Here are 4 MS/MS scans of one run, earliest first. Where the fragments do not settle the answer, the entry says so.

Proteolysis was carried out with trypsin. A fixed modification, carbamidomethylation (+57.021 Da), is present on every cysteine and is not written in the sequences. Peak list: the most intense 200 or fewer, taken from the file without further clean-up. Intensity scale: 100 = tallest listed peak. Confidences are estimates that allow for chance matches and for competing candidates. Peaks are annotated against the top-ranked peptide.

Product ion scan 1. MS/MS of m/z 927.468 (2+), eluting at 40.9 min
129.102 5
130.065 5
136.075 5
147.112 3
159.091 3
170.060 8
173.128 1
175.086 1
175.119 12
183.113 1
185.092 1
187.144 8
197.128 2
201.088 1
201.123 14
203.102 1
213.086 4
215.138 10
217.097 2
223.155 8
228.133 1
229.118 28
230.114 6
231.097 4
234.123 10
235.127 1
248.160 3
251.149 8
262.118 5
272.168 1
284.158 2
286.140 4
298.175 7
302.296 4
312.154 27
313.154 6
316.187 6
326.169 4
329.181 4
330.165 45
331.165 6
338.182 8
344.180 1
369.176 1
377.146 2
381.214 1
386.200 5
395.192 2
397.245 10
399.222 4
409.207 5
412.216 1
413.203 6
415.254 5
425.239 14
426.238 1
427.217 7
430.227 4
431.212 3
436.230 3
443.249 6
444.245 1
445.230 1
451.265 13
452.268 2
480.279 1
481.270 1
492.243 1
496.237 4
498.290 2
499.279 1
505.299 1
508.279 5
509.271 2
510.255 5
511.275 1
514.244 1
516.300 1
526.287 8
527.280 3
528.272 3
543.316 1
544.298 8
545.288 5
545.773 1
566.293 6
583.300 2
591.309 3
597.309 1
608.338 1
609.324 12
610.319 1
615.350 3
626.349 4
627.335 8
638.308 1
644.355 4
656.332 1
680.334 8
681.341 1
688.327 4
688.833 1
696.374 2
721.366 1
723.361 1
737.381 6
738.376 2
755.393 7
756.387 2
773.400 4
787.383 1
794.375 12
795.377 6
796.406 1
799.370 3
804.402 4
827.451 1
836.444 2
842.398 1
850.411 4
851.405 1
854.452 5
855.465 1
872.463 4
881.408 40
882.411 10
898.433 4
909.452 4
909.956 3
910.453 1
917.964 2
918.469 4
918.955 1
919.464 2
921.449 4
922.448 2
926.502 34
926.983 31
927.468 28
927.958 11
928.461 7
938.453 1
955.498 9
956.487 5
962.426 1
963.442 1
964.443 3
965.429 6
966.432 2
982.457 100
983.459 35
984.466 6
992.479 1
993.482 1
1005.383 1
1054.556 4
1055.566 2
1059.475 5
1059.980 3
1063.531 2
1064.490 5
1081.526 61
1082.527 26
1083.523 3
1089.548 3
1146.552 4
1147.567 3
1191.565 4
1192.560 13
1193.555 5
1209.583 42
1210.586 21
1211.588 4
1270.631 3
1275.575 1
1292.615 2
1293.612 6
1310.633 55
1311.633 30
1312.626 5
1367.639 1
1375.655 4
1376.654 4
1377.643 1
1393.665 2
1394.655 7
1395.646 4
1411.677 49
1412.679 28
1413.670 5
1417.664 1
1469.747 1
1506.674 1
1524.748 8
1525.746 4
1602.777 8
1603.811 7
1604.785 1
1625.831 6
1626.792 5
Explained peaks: 175.119 (y1+), 223.155 (a2+), 251.149 (b2+), 436.230 (b4+), 583.300 (b5+), 615.350 (y6+), 799.370 (b7+), 881.408 (b8-NH3+), 882.411 (b8-NH3+ isotope), 898.433 (b8+), 917.964 (precursor-H2O++), 918.469 (precursor-NH3++), 938.453 (y10-NH3+), 955.498 (y10+), 1054.556 (y11+), 1055.566 (y11+ isotope), 1270.631 (y13+), 1602.777 (y16+), 1604.785 (b16-NH3+)
Rank 1: HIGQFTDVPAGDINVGGR at M+1 (prob. 0.50)

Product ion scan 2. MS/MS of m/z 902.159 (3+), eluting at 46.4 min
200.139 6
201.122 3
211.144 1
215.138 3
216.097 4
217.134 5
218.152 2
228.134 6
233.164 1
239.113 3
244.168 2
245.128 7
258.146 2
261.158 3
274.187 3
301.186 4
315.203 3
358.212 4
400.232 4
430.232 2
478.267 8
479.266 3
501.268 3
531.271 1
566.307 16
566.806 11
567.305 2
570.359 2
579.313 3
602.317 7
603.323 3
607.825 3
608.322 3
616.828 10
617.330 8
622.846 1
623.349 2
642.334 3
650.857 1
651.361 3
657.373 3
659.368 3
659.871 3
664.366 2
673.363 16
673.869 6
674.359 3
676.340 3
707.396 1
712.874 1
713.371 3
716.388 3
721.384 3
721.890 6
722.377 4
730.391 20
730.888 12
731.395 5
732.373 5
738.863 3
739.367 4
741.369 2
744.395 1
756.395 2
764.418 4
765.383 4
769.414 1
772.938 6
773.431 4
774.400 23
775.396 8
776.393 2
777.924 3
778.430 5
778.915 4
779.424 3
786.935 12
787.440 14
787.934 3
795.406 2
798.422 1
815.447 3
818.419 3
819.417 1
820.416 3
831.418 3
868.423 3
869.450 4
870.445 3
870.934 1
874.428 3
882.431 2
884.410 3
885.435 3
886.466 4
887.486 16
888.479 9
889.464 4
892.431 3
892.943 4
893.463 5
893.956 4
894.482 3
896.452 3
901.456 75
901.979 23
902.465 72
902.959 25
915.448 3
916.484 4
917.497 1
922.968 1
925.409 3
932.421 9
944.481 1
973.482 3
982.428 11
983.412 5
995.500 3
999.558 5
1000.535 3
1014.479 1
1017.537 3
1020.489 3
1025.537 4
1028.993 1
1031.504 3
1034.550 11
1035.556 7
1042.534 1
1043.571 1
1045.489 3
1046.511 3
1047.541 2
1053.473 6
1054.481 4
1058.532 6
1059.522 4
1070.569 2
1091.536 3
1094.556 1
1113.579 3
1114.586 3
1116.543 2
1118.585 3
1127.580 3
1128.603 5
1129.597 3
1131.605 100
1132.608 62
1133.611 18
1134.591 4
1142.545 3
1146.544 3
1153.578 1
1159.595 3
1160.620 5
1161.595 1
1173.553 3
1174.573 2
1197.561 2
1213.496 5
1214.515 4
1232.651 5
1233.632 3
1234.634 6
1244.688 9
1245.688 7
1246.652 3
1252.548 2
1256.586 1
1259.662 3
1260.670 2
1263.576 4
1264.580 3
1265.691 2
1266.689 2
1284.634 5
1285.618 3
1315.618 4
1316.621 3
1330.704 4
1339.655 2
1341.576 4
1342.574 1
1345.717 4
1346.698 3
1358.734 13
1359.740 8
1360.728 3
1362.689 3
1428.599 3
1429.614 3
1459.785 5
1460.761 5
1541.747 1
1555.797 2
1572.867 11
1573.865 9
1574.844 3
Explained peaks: 200.139 (b2+), 201.122 (int. LS), 211.144 (int. LP), 215.138 (int. IT), 216.097 (int. TN), 217.134 (int. PF-CO), 228.134 (int. NI), 233.164 (int. FI-CO), 244.168 (y2+), 245.128 (int. PF), 258.146 (int. KE), 261.158 (int. FI), 301.186 (y3+), 358.212 (int. LPF), 430.232 (y4+), 501.268 (y5+), 566.307 (y11++), 566.806 (y11++ isotope), 567.305 (y11++ 2nd isotope), 570.359 (b5+), 602.317 (y6+), 603.323 (y6+ isotope), 607.825 (b12-H2O++), 608.322 (b12-H2O++ isotope), 616.828 (b12++), 617.330 (b12++ isotope), 622.846 (y12++), 623.349 (y12++ isotope), 664.366 (b13-H2O++), 721.384 (b14-H2O++), 721.890 (b14-H2O++ isotope), 730.391 (b14++), 730.888 (b14++ isotope), 731.395 (b14++ 2nd isotope), 756.395 (y8-H2O+), 774.400 (y8+), 775.396 (y8+ isotope), 776.393 (y8+ 2nd isotope), 777.924 (b15-H2O++), 778.430 (b15-H2O++ isotope), 786.935 (b15++), 787.440 (b15++ isotope), 887.486 (y9+), 894.482 (y17++), 999.558 (b10-H2O+), 1000.535 (b10-NH3+), 1034.550 (y10+), 1035.556 (y10+ isotope), 1131.605 (y11+), 1132.608 (y11+ isotope), 1133.611 (y11+ 2nd isotope), 1232.651 (b12+), 1244.688 (y12+), 1245.688 (y12+ isotope), 1358.734 (y13+), 1359.740 (y13+ isotope), 1459.785 (b14+), 1572.867 (b15+), 1573.865 (b15+ isotope)
Rank 1: AKKELSSATTTNINLPFITATAEGPK at M+1 (prob. 0.90)

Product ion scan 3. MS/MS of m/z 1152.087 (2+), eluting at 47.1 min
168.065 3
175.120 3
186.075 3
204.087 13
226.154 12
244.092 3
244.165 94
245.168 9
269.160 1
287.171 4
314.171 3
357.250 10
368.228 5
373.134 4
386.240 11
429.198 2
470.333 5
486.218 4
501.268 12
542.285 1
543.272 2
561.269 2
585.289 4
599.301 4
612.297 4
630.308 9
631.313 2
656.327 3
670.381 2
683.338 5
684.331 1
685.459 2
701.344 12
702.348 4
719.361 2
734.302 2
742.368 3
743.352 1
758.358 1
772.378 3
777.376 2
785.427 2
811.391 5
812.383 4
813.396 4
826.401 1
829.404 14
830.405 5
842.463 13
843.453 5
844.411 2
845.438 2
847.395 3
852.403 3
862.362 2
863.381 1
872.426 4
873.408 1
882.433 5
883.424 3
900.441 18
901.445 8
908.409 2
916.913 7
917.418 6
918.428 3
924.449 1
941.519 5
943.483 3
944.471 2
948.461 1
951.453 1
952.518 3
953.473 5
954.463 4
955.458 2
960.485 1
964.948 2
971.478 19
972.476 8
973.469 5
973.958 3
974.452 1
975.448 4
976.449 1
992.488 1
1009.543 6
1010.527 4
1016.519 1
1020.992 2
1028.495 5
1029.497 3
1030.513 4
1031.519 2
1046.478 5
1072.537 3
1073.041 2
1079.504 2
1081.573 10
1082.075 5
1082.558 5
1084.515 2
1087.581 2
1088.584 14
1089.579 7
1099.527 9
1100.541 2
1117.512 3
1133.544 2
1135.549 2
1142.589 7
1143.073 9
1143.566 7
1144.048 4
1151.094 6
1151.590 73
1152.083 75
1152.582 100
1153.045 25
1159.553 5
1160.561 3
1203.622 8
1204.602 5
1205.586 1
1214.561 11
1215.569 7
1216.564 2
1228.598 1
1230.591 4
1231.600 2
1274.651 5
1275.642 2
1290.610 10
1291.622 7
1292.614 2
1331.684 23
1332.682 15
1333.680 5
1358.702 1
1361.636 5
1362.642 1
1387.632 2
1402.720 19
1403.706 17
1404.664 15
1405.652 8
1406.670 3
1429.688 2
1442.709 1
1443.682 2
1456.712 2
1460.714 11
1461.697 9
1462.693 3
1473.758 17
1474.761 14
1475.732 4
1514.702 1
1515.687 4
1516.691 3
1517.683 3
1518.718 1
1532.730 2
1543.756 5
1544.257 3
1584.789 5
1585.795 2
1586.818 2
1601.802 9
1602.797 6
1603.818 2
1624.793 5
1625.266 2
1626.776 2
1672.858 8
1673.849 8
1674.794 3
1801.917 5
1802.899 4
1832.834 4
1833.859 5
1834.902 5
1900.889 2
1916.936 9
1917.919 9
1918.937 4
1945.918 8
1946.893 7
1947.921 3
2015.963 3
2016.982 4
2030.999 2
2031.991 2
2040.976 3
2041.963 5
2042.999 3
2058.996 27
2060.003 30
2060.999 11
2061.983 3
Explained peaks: 226.154 (y2-H2O+), 244.092 (int. GAD), 244.165 (y2+), 245.168 (y2+ isotope), 269.160 (b3-H2O+), 287.171 (b3+), 357.250 (y3+), 368.228 (b4-H2O+), 373.134 (int. GGEE), 386.240 (b4+), 429.198 (int. GEEL), 470.333 (y4+), 501.268 (b5+), 612.297 (b6-H2O+), 630.308 (b6+), 631.313 (b6+ isotope), 683.338 (b7-H2O+), 684.331 (b7-NH3+), 701.344 (b7+), 702.348 (b7+ isotope), 785.427 (y7+), 811.391 (b8-H2O+), 812.383 (b8-NH3+), 829.404 (b8+), 830.405 (b8+ isotope), 842.463 (y8+), 852.403 (b18++), 882.433 (b9-H2O+), 883.424 (b9-NH3+), 900.441 (b9+), 901.445 (b9+ isotope), 908.409 (b19-NH3++), 916.913 (b19++), 917.418 (b19++ isotope), 941.519 (y9+), 943.483 (a10+), 953.473 (b10-H2O+), 954.463 (b10-NH3+), 955.458 (b10-NH3+ isotope), 964.948 (b20-NH3++), 971.478 (b10+), 972.476 (b10+ isotope), 1020.992 (b21-H2O++), 1028.495 (b11+), 1029.497 (b11+ isotope), 1072.537 (y21++), 1073.041 (y21++ isotope), 1088.584 (y10+), 1089.579 (y10+ isotope), 1099.527 (b12+), 1142.589 (precursor-H2O++), 1143.073 (precursor-NH3++), 1143.566 (precursor-NH3++ isotope), 1203.622 (y11+), 1214.561 (b13+), 1215.569 (b13+ isotope), 1216.564 (b13+ 2nd isotope), 1274.651 (y12+), 1331.684 (y13+), 1332.682 (y13+ isotope), 1333.680 (y13+ 2nd isotope), 1361.636 (b14+), 1362.642 (b14+ isotope), 1402.720 (y14+), 1442.709 (b15-H2O+), 1443.682 (b15-NH3+), 1456.712 (y15-NH3+), 1460.714 (b15+), 1473.758 (y15+), 1474.761 (y15+ isotope), 1584.789 (y16-NH3+), 1585.795 (y16-NH3+ isotope), 1601.802 (y16+), 1602.797 (y16+ isotope), 1672.858 (y17+), 1673.849 (y17+ isotope), 1801.917 (y18+), 1832.834 (b19+), 1916.936 (y19+), 1917.919 (a20+), 1918.937 (a20+ isotope), 1945.918 (b20+), 2015.963 (y20+), 2016.982 (y20+ isotope), 2030.999 (a21+), 2031.991 (a21+ isotope), 2040.976 (b21-H2O+), 2041.963 (b21-NH3+), 2058.996 (b21+), 2060.003 (b21+ isotope), 2060.999 (b21+ 2nd isotope)
Rank 1: GTKVDEAQAAGADFVGGEELIPK at M+1 (prob. 0.99)

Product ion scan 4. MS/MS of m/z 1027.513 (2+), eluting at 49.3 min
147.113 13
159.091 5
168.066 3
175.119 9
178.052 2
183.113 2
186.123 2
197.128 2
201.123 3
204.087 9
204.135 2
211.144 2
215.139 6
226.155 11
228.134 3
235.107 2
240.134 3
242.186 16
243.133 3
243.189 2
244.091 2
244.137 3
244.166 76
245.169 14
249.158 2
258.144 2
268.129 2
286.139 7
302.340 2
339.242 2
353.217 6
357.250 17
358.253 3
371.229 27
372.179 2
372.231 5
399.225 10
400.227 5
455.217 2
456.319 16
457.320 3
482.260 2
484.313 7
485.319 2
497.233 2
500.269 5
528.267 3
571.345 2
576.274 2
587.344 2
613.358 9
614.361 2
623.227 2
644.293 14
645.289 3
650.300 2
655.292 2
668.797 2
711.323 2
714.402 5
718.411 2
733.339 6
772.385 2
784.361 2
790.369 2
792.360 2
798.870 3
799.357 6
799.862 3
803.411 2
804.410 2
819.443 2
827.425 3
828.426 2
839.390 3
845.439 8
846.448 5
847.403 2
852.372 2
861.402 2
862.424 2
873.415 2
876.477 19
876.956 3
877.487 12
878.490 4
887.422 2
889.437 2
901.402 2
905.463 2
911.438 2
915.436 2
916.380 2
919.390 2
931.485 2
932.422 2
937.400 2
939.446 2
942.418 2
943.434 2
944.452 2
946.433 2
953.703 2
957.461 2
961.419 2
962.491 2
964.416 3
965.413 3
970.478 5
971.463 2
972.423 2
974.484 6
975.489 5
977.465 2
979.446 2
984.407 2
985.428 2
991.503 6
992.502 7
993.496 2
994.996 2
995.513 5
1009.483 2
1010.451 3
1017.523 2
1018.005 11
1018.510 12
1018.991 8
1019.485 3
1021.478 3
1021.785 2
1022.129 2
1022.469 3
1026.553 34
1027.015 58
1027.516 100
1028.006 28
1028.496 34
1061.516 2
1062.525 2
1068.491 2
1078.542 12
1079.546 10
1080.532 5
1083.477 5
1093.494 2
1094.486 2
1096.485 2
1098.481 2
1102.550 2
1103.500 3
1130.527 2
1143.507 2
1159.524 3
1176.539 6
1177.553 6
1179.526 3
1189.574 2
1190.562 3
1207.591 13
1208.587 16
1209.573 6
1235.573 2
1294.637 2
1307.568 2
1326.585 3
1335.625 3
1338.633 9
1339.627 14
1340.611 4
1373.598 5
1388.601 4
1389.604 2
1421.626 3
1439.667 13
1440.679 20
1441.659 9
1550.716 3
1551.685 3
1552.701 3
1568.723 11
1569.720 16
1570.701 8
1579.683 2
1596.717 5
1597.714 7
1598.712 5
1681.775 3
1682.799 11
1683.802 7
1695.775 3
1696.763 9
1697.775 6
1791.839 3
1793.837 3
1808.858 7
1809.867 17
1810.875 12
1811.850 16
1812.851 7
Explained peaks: 147.113 (y1+), 211.144 (int. LP), 215.139 (int. EI-CO), 226.155 (y2-H2O+), 240.134 (int. KE-H2O), 242.186 (b2+), 243.133 (int. EI), 243.189 (b2+ isotope), 244.091 (int. ADG), 244.166 (y2+), 245.169 (y2+ isotope), 258.144 (int. KE), 353.217 (b3-H2O+), 357.250 (y3+), 358.253 (y3+ isotope), 371.229 (b3+), 372.179 (int. EIE), 372.231 (b3+ isotope), 456.319 (y4+), 457.320 (y4+ isotope), 484.313 (b4+), 485.319 (b4+ isotope), 500.269 (int. KEIE), 571.345 (y5+), 613.358 (b5+), 614.361 (b5+ isotope), 711.323 (y13-H2O++), 714.402 (b6+), 718.411 (y6+), 798.870 (b14++), 839.390 (b15-H2O++), 876.477 (y8+), 877.487 (y8+ isotope), 878.490 (y8+ 2nd isotope), 944.452 (b17-H2O++), 974.484 (y9-NH3+), 975.489 (y9-NH3+ isotope), 991.503 (y9+), 992.502 (y9+ isotope), 1017.523 (precursor-H2O++), 1018.005 (precursor-NH3++), 1018.510 (precursor-NH3++ isotope), 1061.516 (b9+), 1062.525 (b9+ isotope), 1159.524 (b10-NH3+), 1176.539 (b10+), 1177.553 (b10+ isotope), 1338.633 (y12+), 1339.627 (y12+ isotope), 1439.667 (y13+), 1440.679 (y13+ isotope), 1550.716 (y14-H2O+), 1551.685 (y14-NH3+), 1552.701 (y14-NH3+ isotope), 1568.723 (y14+), 1569.720 (y14+ isotope), 1579.683 (b14-NH3+), 1596.717 (b14+), 1597.714 (b14+ isotope), 1598.712 (b14+ 2nd isotope), 1681.775 (y15+), 1695.775 (b15+), 1791.839 (b16-NH3+), 1793.837 (y16-NH3+), 1808.858 (b16+), 1809.867 (b16+ isotope), 1810.875 (b16+ 2nd isotope)
Rank 1: LKEIETM[Oxidation]EADGTFDVLPK at M+2 (prob. 0.99)